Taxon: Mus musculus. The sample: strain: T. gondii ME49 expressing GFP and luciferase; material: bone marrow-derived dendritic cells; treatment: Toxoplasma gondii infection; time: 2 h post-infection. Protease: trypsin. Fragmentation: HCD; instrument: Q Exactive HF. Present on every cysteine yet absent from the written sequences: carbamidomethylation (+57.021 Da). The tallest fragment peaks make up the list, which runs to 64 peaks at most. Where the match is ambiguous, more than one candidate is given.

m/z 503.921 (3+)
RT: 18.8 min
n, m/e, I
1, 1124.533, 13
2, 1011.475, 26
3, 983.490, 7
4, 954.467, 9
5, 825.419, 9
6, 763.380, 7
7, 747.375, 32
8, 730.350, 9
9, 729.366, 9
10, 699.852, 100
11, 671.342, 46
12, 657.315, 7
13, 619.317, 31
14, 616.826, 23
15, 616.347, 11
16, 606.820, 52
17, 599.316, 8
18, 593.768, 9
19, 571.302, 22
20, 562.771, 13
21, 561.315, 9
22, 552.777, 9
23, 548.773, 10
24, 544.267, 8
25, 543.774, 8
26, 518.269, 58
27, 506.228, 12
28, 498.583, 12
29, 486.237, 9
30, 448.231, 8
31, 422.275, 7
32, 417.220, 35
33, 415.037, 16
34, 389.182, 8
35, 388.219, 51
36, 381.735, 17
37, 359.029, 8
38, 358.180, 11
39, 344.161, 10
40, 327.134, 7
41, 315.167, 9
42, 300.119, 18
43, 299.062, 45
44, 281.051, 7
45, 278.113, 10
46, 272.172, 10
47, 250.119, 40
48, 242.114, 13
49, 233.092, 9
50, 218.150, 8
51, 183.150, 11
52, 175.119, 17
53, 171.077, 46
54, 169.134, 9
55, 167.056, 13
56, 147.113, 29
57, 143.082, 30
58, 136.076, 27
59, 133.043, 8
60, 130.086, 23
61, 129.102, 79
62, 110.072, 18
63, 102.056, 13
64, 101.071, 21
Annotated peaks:
175.119 → y1
417.220 → y4
518.269 → y5
619.317 → y6
747.375 → y7
552.777 → y10++
616.826 → y11++
278.113 → b2
616.347 → b5
763.380 → b6
729.366 → y7-H2O
730.350 → y7-NH3
543.774 → y10-H2O++
544.267 → y10-NH3++
389.182 → b3-NH3
486.237 → b4-NH3
599.316 → b5-NH3
250.119 → a2
358.180 → PIM[Oxidation] internal
101.071 → imm(Q)
136.076 → imm(Y)
Top candidate: NYKPIM[Oxidation]QTTGNAR [confident, 99%]
Mods: oxidation on M6 | Molecular formula: C63H104N20O21S | Calculated mass: 1508.7406 Da | Intensity explained: 31% | Bond coverage: 8 of 12 | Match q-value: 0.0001 | Measured neutral mass: 1508.741 Da | Order not fixed by the main ion series: N1-Y2, P4-I5, G10-A12